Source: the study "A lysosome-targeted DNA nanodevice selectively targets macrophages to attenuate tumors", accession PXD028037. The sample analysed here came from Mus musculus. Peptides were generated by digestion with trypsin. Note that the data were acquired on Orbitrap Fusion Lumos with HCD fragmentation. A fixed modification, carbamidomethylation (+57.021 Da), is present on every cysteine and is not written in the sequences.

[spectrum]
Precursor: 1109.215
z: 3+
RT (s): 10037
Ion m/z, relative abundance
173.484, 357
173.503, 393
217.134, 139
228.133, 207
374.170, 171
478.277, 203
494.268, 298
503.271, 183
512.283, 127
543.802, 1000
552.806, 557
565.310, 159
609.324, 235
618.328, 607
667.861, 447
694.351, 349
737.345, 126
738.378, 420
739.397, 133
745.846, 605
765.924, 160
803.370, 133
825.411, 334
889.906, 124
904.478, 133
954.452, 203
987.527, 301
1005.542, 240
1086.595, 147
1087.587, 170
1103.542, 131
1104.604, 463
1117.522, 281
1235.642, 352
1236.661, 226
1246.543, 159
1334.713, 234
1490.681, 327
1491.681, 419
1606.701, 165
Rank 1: GAVLHSEPLTVMVLTATDPFEYESPEHEVK
Certainty: 0.99
Mods: none | Chemical formula: C149H229N35O49S | Backbone bonds with an ion: 14 of 29
Matched peaks:
- b3, 228.133
- internal PFE, 374.170
- b5, 478.277
- y4-H2O, 494.268
- b10 2+, 503.271
- y4, 512.283
- b11-H2O 2+, 543.802
- b11 2+, 552.806
- b6, 565.310
- b12-H2O 2+, 609.324
- b12 2+, 618.328
- b13 2+, 667.861
- b7, 694.351
- y6, 738.378
- y12 2+, 745.846
- b15-H2O 2+, 765.924
- y7, 825.411
- y8, 954.452
- b10-H2O, 987.527
- b10, 1005.542
- b11-H2O, 1086.595
- precursor-NH3 3+, 1103.542
- b11, 1104.604
- y9, 1117.522
- b12, 1235.642
- b13, 1334.713
- y12, 1490.681
- y12 isotope, 1491.681